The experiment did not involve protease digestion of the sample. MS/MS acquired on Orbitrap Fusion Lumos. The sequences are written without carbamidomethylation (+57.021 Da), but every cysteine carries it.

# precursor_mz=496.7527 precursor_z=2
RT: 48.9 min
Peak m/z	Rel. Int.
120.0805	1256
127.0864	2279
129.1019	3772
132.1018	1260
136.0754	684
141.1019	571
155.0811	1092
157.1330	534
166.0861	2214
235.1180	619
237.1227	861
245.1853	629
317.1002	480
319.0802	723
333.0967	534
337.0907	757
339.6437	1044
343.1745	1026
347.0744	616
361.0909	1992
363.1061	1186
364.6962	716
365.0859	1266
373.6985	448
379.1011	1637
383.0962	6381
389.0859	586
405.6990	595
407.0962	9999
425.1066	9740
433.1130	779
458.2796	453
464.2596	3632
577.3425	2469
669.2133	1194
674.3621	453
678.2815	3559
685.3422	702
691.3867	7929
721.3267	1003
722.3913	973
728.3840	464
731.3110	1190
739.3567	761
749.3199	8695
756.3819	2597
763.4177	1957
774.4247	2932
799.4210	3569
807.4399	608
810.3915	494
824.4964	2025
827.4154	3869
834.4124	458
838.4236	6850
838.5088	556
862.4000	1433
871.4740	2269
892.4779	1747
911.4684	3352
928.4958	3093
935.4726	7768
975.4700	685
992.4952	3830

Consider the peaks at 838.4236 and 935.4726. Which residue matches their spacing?
A difference of 97.0490 is observed; it matches proline (P), residue mass 97.0528.

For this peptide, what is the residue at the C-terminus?
Phenylalanine (F)

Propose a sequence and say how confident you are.
GPM[Oxidation]NLRAAF (confidence 99%)

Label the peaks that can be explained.
  120.0805 imm. F
  127.0864 a2
  155.0811 b2
  166.0861 y1
  237.1227 y2
  343.1745 b6^2
  405.6990 b8-NH3^2
  464.2596 y4
  577.3425 y5
  674.3621 y6-NH3
  685.3422 b6
  691.3867 y6
  728.3840 a7
  739.3567 b7-NH3
  756.3819 b7
  763.4177 b8-CH4SO
  774.4247 y7-CH4SO
  799.4210 a8
  810.3915 b8-NH3
  827.4154 b8
  838.4236 y7
  871.4740 y8-CH4SO
  935.4726 y8
  992.4952 parent

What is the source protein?
Transmembrane protein 177 (TMEM177, Q53S58), residues 196 to 204.